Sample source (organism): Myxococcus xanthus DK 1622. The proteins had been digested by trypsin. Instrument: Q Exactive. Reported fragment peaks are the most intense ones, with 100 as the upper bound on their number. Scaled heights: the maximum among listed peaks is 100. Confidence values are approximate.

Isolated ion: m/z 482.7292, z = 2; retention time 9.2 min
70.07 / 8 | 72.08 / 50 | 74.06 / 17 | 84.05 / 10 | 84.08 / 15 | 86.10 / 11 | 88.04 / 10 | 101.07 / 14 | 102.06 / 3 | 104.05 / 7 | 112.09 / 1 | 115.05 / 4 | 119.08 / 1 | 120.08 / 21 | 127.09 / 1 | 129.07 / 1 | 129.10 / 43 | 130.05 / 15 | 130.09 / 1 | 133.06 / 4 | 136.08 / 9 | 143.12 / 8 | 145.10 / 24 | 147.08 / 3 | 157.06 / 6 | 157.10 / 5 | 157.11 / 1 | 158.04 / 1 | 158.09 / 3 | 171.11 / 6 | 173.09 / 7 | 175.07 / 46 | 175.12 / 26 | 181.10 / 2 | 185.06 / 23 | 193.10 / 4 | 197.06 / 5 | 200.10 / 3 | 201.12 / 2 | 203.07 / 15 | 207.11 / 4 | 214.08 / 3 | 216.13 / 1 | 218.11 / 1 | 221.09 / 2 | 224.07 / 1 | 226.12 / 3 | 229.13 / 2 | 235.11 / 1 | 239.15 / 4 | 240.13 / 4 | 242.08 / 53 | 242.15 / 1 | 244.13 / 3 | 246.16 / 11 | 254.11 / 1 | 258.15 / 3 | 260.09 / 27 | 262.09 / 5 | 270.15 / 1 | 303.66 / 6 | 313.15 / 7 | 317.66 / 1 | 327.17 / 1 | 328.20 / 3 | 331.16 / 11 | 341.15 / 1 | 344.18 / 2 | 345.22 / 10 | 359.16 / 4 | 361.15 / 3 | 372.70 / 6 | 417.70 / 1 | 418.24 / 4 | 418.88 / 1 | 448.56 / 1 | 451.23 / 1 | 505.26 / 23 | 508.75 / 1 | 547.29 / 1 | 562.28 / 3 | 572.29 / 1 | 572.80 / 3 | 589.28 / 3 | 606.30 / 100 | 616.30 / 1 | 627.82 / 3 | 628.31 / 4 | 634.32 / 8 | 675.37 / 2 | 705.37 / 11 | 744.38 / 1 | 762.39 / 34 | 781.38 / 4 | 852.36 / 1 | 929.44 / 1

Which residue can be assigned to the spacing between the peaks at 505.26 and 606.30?
Subtraction gives 101.04, which matches the residue mass of threonine (T) (101.05).

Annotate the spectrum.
{"175.12": "y1+", "246.16": "y2+", "345.22": "y3+", "505.26": "y4+", "606.30": "y5+", "303.66": "y5++", "705.37": "y6+", "762.39": "y7+", "203.07": "b2+", "260.09": "b3+", "359.16": "b4+", "157.11": "y1-H2O+", "158.09": "y1-NH3+", "229.13": "y2-NH3+", "328.20": "y3-NH3+", "589.28": "y5-NH3+", "344.18": "y6-H2O++", "744.38": "y7-H2O+", "372.70": "y7-H2O++", "185.06": "b2-H2O+", "242.08": "b3-H2O+", "341.15": "b4-H2O+", "88.04": "a1+", "175.07": "a2+", "331.16": "a4+", "129.10": "int. GV-CO", "143.12": "int. VA-CO", "157.10": "int. GV", "171.11": "int. VA", "201.12": "int. VT", "226.12": "int. SGV-H2O", "240.13": "int. GVT-H2O", "244.13": "int. SGV", "258.15": "int. GVT", "262.09": "int. TC[+57.0215]", "361.15": "int. VTC[+57.0215]", "72.08": "imm. V", "74.06": "imm. T", "112.09": "imm. R-NH3"}

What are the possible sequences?
1. DSGVTC[+57.0215]VAR: 0.99

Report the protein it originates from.
DNA-directed RNA polymerase subunit beta (rpoB, Q1D7U3), residues 733 to 741.